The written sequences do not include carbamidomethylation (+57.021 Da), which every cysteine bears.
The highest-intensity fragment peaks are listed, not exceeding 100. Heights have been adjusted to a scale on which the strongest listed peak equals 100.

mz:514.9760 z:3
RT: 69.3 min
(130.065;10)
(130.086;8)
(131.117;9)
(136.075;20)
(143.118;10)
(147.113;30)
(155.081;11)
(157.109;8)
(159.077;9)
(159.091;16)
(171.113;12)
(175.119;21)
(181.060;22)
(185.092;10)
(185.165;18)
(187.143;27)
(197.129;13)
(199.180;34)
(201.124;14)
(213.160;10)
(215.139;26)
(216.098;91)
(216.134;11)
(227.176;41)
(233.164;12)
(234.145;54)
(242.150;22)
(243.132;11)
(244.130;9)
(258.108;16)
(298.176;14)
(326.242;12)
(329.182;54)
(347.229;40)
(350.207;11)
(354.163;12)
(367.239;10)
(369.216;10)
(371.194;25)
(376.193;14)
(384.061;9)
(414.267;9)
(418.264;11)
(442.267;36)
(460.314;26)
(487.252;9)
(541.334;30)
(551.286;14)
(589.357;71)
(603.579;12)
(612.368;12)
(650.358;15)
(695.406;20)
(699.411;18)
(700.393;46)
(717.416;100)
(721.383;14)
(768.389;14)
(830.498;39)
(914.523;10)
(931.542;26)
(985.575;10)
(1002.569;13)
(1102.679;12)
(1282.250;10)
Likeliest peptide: SQLLVATLQELLSK
Assignment confidence: firm, 99%
Modified residues: none
Elemental formula: C69H123N17O22
Precursor mass error: +2.1 ppm
Explained intensity: 73%
Bonds covered: 12 of 13
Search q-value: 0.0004
Precursor neutral mass: 1541.906 Da
Order taken from the database: S1-Q2
Ions assigned: 130.086 y1-NH3; 143.118 int. VA-CO; 147.113 y1; 171.113 int. VA; 185.165 int. LV-CO; 187.143 int. TL-CO; 197.129 int. TL-H2O; 199.180 int. LL-CO; 201.124 int. LS; 213.160 int. LV; 215.139 int. TL; 216.098 b2; 216.134 y2-H2O; 227.176 int. LL; 234.145 y2; 242.150 int. QL; 243.132 int. EL; 258.108 int. QE; 326.242 int. LLV; 329.182 b3; 347.229 y3; 350.207 y6-H2O++; 371.194 int. LQE; 442.267 b4; 460.314 y4; 541.334 b5; 589.357 y5; 612.368 b6; 695.406 b7-H2O; 699.411 y6-H2O; 700.393 y6-NH3; 717.416 y6; 830.498 y7; 914.523 y8-NH3; 931.542 y8

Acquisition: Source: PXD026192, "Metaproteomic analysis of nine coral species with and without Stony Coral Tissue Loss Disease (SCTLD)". The digesting enzyme was trypsin. Acquired on Orbitrap Fusion Lumos.